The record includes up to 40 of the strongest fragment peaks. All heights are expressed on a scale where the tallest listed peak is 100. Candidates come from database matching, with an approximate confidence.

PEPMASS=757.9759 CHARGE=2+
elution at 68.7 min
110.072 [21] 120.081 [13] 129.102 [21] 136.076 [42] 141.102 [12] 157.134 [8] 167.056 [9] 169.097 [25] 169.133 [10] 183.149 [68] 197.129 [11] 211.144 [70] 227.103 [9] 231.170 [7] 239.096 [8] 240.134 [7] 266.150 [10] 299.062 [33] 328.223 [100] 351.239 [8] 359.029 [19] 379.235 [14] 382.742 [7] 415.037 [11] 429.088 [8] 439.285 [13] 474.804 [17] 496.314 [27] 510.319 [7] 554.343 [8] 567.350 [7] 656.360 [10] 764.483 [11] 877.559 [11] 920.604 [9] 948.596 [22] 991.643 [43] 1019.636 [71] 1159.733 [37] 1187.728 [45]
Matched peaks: {"y2 +IV": 231.170, "y3 +P": 328.223, "y5 +PA": 496.314, "y6 +A": 567.350, "b6": 554.343, "b8 +PL": 764.483, "b8++": 382.742, "b9 +L": 877.559, "b9++": 439.285, "b10 +A": 948.596, "b10++": 474.804, "b11 +A": 1019.636, "b11++": 510.319, "b13 +PA": 1187.728, "a2": 157.134, "a10": 920.604, "a11": 991.643, "a13": 1159.733, "int AP-CO": 141.102, "int AP": 169.097, "int PL-CO": 183.149, "int PL": 211.144, "int AAP": 240.134, "int PAP": 266.150, "int PAPI": 379.235}
Best candidate: LAARAAPLLAAPAPIV
Conf.: probable
Modified residues: none | Elemental formula: C71H123N19O17 | Calculated monoisotopic mass: 1513.9344 Da | Matched intensity: 74% | Bond coverage: 7 of 15 | Species: Hermetia illucens | Order not shown by the fragments: L1-A6, P7-L8, P12-A13, I15-V16

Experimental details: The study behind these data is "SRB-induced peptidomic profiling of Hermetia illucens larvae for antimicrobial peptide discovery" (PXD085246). Species sampled: Hermetia illucens. The sample: material: whole larvae; time: fifth-instar larvae, 24 h after challenge; treatment: untreated control; extract: 8 M urea lysate, ultrafiltration filtrate (peptides). Digestion: none; peptides measured without protease treatment. Fragmentation: HCD; instrument: Q Exactive HF-X.